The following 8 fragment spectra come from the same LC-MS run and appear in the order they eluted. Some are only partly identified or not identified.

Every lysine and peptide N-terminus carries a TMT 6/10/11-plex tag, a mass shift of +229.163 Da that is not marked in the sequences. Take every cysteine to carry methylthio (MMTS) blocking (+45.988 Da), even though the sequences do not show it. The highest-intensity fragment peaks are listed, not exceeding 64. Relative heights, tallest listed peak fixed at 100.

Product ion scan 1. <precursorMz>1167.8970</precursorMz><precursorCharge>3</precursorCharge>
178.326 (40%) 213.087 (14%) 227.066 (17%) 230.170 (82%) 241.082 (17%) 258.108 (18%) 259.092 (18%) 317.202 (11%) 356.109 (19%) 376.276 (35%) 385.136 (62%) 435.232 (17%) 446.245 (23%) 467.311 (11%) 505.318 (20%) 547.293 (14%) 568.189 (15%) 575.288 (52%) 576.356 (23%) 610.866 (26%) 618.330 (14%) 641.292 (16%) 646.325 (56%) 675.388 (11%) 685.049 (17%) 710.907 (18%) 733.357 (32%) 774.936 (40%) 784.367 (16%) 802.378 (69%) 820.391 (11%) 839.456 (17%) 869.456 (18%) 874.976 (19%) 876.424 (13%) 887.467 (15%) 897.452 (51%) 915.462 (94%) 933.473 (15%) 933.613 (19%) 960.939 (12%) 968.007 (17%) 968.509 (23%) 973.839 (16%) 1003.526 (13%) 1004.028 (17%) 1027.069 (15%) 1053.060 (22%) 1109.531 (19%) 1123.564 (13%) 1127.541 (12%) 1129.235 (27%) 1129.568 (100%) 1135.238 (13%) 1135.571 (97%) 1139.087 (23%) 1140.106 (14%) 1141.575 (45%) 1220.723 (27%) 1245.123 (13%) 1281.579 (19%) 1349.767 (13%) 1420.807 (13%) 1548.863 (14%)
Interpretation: SEEASS(+79.97)LPN(+0.98)GDVAGEAEGAAEGTEKAEK (90%)
Fragment assignments: 915.46 = b(7)-H3PO4; 230.17 = whole tag; 802.38 = b(6)-H3PO4; 385.14 = internal PN(+0.98)GD; 646.33 = b(4); 575.29 = b(3); 774.94 = y(11)++; 376.28 = y(1); 733.36 = b(5); 1220.72 = y(7); 610.87 = y(7)++; 1139.09 = y(19)++; 446.25 = b(2); 576.36 = y(3); 968.51 = y(15)++ isotope; 1053.06 = y(17)++; 505.32 = y(2); 874.98 = y(13)++; 933.61 = y(4); 259.09 = internal EE; 258.11 = internal AGE; 710.91 = y(9)++; 839.46 = y(12)++; 1004.03 = y(16)++ isotope; 241.08 = internal EE-H2O; 968.01 = y(15)++; 213.09 = internal PN(+0.98); 1548.86 = y(11); 618.33 = a(4); 547.29 = a(3); 1349.77 = y(8); 1135.24 = p-H3PO4+++; 1420.81 = y(9); 1003.53 = y(16)++; 1245.12 = y(21)++; 1127.54 = b(9)-H3PO4; 467.31 = y(4)++; 675.39 = y(8)++; 317.20 = b(1)

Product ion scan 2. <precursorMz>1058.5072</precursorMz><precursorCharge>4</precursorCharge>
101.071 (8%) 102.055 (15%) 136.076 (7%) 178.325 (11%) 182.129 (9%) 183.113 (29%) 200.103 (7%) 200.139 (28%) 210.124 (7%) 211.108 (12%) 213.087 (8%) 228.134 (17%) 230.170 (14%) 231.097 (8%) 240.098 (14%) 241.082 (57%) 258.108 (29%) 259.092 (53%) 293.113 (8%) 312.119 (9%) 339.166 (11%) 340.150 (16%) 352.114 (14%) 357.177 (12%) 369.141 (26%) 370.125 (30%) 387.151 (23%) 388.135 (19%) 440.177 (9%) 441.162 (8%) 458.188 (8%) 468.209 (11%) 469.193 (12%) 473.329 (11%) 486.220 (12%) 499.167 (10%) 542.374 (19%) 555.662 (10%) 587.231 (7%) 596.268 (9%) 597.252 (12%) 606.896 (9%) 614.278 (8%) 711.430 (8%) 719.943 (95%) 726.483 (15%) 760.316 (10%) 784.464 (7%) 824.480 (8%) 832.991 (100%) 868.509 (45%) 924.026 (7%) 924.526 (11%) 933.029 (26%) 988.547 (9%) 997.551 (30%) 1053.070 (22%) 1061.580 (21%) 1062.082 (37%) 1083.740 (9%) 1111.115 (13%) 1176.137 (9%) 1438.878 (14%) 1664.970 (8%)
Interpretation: EEQYEEEEEAQEEEVQEEAPEPEEKPRPK (90%)
Fragment assignments: 832.99 = y(10)++; 719.94 = y(8)++; 241.08 = internal EE-H2O; 259.09 = internal EE; 868.51 = y(11)++; 1062.08 = y(14)++ isotope; 370.13 = internal EEE-H2O; 997.55 = y(13)++; 258.11 = internal EQ; 200.14 = internal VQ-CO; 369.14 = internal QEE-H2O; 933.03 = y(12)++; 387.15 = internal QEE; 1053.07 = y(14)-NH3++; 1061.58 = y(14)++; 388.14 = internal EEE; 542.37 = y(5)++; 228.13 = internal VQ; 726.48 = y(4); 102.06 = E immonium; 1438.88 = y(8); 230.17 = whole tag; 240.10 = internal EQ-H2O; 1111.12 = y(15)++; 486.22 = internal EEVQ; 357.18 = internal EVQ; 473.33 = y(2); 924.53 = y(12)-NH3++; 339.17 = internal EVQ-H2O; 555.66 = y(10)+++; 606.90 = y(6)++; 1083.74 = y(5); 988.55 = y(13)-H2O++; 293.11 = internal YE; 231.10 = internal EE-CO; 824.48 = y(10)-NH3++; 1664.97 = y(10); 711.43 = y(8)-NH3++; 101.07 = Q immonium; 458.19 = internal EEAQ; 136.08 = Y immonium; 784.46 = y(9)++; 200.10 = internal AQ; 924.03 = y(12)-H2O++

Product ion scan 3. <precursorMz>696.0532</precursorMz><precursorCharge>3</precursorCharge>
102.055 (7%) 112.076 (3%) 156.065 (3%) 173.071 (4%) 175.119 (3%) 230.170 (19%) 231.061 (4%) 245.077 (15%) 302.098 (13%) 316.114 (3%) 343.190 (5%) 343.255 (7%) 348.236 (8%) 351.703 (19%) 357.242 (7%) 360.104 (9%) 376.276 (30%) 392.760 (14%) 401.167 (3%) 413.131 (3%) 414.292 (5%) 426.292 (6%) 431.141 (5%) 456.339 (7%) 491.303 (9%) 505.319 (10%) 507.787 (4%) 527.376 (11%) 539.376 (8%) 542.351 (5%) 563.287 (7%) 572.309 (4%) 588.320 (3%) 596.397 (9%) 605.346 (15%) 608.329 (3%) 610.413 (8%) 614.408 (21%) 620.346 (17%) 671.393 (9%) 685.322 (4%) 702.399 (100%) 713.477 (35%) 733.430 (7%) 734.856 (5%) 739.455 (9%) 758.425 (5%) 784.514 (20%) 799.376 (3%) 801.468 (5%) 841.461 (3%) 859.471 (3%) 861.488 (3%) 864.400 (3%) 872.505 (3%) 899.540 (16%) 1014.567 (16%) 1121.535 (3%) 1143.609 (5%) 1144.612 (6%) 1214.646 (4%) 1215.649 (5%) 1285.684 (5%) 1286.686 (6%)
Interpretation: LIASVADDEAAVPNN(+0.98)K (98%)
Fragment assignments: 702.40 = y(4); 713.48 = b(5); 376.28 = y(1); 614.41 = b(4); 784.51 = b(6); 230.17 = whole tag; 351.70 = y(4)++; 899.54 = b(7); 1014.57 = b(8); 605.35 = y(3); 245.08 = internal DE; 302.10 = internal ADD; 527.38 = b(3); 491.30 = y(2); 360.10 = internal DDE; 596.40 = b(4)-H2O; 456.34 = b(2); 343.26 = b(1); 102.06 = E immonium; 1286.69 = b(11) isotope; 1144.61 = b(9) isotope; 431.14 = internal ADDE; 801.47 = y(5); 343.19 = y(4)-NH3++; 1143.61 = b(9); 1215.65 = b(10) isotope; 1285.68 = b(11); 1214.65 = b(10); 231.06 = internal DD; 872.51 = y(6); 588.32 = y(3)-NH3; 401.17 = internal VADD; 316.11 = internal DEA

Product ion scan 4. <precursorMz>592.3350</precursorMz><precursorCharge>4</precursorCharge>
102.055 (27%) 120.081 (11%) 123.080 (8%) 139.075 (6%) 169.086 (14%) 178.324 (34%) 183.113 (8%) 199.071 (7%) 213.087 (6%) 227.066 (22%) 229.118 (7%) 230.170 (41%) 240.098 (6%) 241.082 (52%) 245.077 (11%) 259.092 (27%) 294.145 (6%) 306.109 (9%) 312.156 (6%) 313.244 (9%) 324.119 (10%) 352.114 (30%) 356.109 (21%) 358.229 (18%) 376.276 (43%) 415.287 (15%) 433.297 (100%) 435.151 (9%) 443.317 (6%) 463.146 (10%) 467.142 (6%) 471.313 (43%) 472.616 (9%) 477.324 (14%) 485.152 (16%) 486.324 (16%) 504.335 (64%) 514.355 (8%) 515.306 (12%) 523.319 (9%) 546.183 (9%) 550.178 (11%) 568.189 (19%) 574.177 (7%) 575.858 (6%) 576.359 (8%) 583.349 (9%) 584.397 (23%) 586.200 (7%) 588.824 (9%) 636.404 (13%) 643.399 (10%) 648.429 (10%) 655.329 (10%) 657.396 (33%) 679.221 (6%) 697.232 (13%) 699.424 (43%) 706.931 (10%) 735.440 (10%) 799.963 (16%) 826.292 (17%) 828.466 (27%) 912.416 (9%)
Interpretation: QILDEAGKVGELCAGK selected as M+2 (99%)
Fragment assignments: 433.30 = y(2); 504.34 = y(3); 699.42 = b(4); 376.28 = y(1); 471.31 = b(2); 230.17 = whole tag; 657.40 = b(8)++; 102.06 = E immonium; 828.47 = b(5); 584.40 = b(3); 358.23 = b(1); 799.96 = b(11)++; 486.32 = y(3)-H2O; 415.29 = y(2)-H2O; 643.40 = internal KVGE; 735.44 = b(10)++; 706.93 = b(9)++; 514.36 = internal GKV; 443.32 = a(2)

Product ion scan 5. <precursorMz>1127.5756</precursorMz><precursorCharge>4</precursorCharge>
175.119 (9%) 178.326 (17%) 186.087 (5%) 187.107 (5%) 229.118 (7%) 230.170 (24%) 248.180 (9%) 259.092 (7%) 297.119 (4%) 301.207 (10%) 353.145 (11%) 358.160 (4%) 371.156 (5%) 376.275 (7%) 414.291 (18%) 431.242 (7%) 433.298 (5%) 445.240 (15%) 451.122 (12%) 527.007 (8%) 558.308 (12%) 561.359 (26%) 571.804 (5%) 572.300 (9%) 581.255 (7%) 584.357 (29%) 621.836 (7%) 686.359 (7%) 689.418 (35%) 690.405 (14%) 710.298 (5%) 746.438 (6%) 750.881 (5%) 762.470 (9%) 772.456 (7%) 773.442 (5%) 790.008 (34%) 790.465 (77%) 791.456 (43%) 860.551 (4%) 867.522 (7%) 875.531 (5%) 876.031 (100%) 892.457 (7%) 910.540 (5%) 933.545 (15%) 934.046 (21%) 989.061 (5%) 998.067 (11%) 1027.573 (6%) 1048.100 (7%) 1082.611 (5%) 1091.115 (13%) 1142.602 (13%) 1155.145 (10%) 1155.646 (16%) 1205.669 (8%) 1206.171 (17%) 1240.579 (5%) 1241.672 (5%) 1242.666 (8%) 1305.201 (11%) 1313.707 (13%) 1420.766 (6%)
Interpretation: ALFQTPS(+79.97)ADVEEANVSETGASVEN(+0.98)GDKTFISQLKR (90%)
Fragment assignments: 876.03 = y(11)++; 790.47 = b(5); 689.42 = b(4); 790.01 = y(9)++; 584.36 = y(11)+++; 561.36 = b(3); 230.17 = whole tag; 934.05 = y(12)++ isotope; 414.29 = b(2); 1206.17 = y(18)++ isotope; 1155.65 = y(17)++ isotope; 933.55 = y(12)++; 1313.71 = y(20)++; 1091.12 = y(15)++; 1142.60 = b(9)-H3PO4; 451.12 = internal PS(+79.97)AD; 1305.20 = y(20)-NH3++; 998.07 = y(13)++; 301.21 = b(1); 1155.15 = y(17)++; 175.12 = y(1); 762.47 = a(5); 1205.67 = y(18)++; 527.01 = y(9)+++; 259.09 = internal EE; 772.46 = b(5)-H2O; 867.52 = y(11)-NH3++; 229.12 = internal VE; 1027.57 = b(8)-H3PO4; 989.06 = y(13)-H2O++; 1082.61 = y(15)-NH3++; 1240.58 = b(9); 773.44 = b(5)-NH3; 1241.67 = b(10)-H3PO4; 186.09 = internal AN; 187.11 = internal VS; 860.55 = y(5); 358.16 = internal VEE

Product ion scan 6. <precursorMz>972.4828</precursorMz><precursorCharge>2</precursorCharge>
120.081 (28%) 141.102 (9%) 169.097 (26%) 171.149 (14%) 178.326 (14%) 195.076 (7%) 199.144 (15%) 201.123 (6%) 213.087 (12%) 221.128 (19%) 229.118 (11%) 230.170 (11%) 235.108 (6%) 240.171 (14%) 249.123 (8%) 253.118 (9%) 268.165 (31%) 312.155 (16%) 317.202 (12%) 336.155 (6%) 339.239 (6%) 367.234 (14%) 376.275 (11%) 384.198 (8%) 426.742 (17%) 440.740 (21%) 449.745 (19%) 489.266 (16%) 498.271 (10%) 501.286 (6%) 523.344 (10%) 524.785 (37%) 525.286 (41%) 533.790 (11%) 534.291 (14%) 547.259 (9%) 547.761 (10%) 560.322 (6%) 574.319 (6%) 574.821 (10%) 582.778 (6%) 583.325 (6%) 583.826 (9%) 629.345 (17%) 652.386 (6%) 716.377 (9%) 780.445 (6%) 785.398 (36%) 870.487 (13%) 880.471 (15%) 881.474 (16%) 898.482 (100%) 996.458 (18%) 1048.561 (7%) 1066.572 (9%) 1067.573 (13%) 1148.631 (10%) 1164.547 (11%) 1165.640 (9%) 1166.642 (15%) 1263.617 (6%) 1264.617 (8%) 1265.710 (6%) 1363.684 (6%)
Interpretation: SPSQSS(+79.97)LPAVVVETFS (95%)
Fragment assignments: 898.48 = b(7)-H3PO4; 785.40 = b(6)-H3PO4; 268.17 = internal PAV; 120.08 = F immonium; 996.46 = b(7); 629.35 = b(4); 367.23 = internal PAVV; 317.20 = b(1); 230.17 = whole tag; 1164.55 = b(9); 1066.57 = b(9)-H3PO4; 716.38 = b(5); 253.12 = y(2); 1165.64 = b(10)-H3PO4; 1264.62 = b(10) isotope; 336.16 = y(3)-H2O; 501.29 = b(3); 235.11 = y(2)-H2O; 1263.62 = b(10)

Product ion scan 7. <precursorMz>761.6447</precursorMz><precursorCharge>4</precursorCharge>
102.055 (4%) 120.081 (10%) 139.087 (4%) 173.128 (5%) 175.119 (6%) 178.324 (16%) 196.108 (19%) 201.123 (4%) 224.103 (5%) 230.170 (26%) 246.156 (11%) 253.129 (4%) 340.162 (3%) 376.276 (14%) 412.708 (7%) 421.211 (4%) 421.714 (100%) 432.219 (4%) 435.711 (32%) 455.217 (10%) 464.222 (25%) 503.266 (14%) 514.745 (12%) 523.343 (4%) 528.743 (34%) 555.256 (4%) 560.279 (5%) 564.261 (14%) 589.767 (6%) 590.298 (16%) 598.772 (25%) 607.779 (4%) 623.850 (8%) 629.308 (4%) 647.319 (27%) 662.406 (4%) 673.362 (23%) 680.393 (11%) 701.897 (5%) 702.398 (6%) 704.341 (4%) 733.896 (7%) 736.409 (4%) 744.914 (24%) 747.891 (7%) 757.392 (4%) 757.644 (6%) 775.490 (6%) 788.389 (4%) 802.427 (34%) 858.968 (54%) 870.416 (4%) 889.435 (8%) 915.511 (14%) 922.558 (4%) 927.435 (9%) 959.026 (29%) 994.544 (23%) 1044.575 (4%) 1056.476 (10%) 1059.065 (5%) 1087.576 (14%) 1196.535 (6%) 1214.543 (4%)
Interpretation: SGESGGS(-18.01)PGEASILDELKTDLQGEAR (85%)
Fragment assignments: 858.97 = y(13)++; 802.43 = y(12)++; 959.03 = y(15)++; 647.32 = b(5); 230.17 = whole tag; 744.91 = y(11)++; 673.36 = y(6); 994.54 = y(16)++; 590.30 = b(4); 1087.58 = y(18)++; 503.27 = b(3); 915.51 = y(14)++; 246.16 = y(2); 680.39 = y(10)++; 1056.48 = b(10); 927.44 = b(9); 623.85 = y(9)++; 889.44 = y(8); 1196.54 = b(12)-H2O; 175.12 = y(1); 757.64 = p-NH3++++ isotope; 1059.07 = y(17)++; 560.28 = y(5); 173.13 = internal SI-CO; 224.10 = internal GS(-18.01)P; 1214.54 = b(12); 629.31 = b(5)-H2O; 788.39 = y(7); 201.12 = internal SI; 432.22 = y(4); 870.42 = b(8); 757.39 = p-NH3++++; 704.34 = b(6); 102.06 = E immonium

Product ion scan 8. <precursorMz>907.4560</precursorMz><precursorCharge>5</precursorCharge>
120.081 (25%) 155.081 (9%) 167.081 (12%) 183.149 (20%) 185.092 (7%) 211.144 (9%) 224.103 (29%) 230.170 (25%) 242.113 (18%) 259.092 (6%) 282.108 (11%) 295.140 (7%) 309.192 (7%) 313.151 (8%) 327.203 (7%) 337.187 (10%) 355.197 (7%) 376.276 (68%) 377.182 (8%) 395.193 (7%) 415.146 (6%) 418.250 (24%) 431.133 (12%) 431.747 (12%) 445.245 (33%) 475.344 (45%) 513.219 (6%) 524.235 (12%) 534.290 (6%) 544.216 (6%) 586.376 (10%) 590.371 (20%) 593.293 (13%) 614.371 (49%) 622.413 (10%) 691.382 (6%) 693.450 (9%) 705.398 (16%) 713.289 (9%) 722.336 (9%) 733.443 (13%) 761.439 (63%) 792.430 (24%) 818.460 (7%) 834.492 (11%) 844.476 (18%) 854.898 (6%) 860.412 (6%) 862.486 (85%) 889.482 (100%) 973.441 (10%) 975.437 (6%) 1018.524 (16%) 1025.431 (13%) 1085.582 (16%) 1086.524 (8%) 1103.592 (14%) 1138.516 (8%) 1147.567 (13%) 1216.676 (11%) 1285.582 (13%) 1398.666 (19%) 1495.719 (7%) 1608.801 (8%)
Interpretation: STPVFTPGSLPIPSQPEFSHDIFIPS(+79.97)PSLEEPSDDVK selected as M+1 (55%); alternatively STPVFTPGSLPIPSQPEFSHDIFIPSPS(+79.97)LEEPSDDVK selected as M+1 (20%)
The site of the modification is ambiguous.
Fragment assignments, taking the likeliest candidate: 889.48 = y(6); 862.49 = b(6); 376.28 = y(1); 761.44 = b(5); 614.37 = b(4); 475.34 = y(2); 445.25 = y(6)++; 224.10 = internal PGS-H2O; 230.17 = whole tag; 120.08 = F immonium; 418.25 = b(2); 792.43 = y(5); 590.37 = y(3); 183.15 = internal LP-CO; 242.11 = internal PGS; 844.48 = b(6)-H2O; 1085.58 = b(9)-H2O; 705.40 = y(4); 1018.52 = y(7); 1103.59 = b(9); 1147.57 = y(8); 733.44 = a(5); 167.08 = internal PS-H2O; 834.49 = a(6); 1216.68 = b(10); 586.38 = a(4); 211.14 = internal LP; 155.08 = internal PG; 713.29 = internal PEFSHD; 313.15 = internal PSQ; 295.14 = internal PSQ-H2O; 355.20 = internal PGSL; 185.09 = internal PS; 415.15 = internal PSDD; 259.09 = internal EE; 854.90 = y(13)++

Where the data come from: Sample origin: Mus musculus. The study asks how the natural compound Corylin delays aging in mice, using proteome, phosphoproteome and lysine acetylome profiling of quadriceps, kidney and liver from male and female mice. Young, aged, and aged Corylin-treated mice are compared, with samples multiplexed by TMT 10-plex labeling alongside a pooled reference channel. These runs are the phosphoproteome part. Conditions of this sample: strain: C57BL/6J; material: quadriceps muscle; extract: TiO2 phosphopeptide enrichment (acetyl-lysine flow-through); sex: male; mixed groups: young, aged, aged + Corylin, pooled reference. Proteins were cut into peptides with trypsin. Instrument | Orbitrap Fusion Lumos.